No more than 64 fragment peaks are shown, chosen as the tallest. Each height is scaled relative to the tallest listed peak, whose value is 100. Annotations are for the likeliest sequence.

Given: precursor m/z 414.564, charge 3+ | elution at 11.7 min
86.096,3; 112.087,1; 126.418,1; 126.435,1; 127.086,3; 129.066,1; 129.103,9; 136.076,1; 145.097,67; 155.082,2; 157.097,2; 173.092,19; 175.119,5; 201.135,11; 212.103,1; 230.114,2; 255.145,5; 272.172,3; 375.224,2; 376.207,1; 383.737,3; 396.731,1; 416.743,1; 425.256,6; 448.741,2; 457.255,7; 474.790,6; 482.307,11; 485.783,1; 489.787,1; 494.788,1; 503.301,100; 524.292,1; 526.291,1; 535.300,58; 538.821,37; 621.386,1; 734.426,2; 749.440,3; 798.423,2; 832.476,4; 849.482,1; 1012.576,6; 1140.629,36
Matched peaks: 175.119 -> y1 +R | 272.172 -> y2 +P | 482.307 -> y4 +PL | 383.737 -> y6^2 +QR | 457.255 -> y7^2 +M[Oxidation] | 1012.576 -> y8 +V | 535.300 -> y9^2 +G | 1140.629 -> y10 +A | 173.092 -> b2 +TA | 230.114 -> b3 +G | 255.145 -> y2-17 | 621.386 -> y5-17 | 749.440 -> y6-17 | 375.224 -> y6-17^2 | 425.256 -> y7-64^2 | 448.741 -> y7-17^2 | 503.301 -> y9-64^2 | 155.082 -> b2-18 | 212.103 -> b3-18 | 145.097 -> a2 | 129.066 -> int AG | 129.103 -> int GV-28 | 157.097 -> int GV | 86.096 -> imm. L/I | 112.087 -> imm. R-17
Potential peptides:
1) TAGVM[Oxidation]QRPLPR (99%)
Elemental formula: C52H92N18O15S; Backbone bonds with an ion: 8 of 10; Protein: Uncharacterized protein (SMACR_12071, A0A8S8ZY69); Position in protein: 617-627; Protein's organism: Sordaria macrospora; Observed mass: 1240.670 Da; Stretches of unproven order: Q6-R7, P8-L9

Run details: Species sampled: Sordaria macrospora. Digestion of the proteins employed trypsin.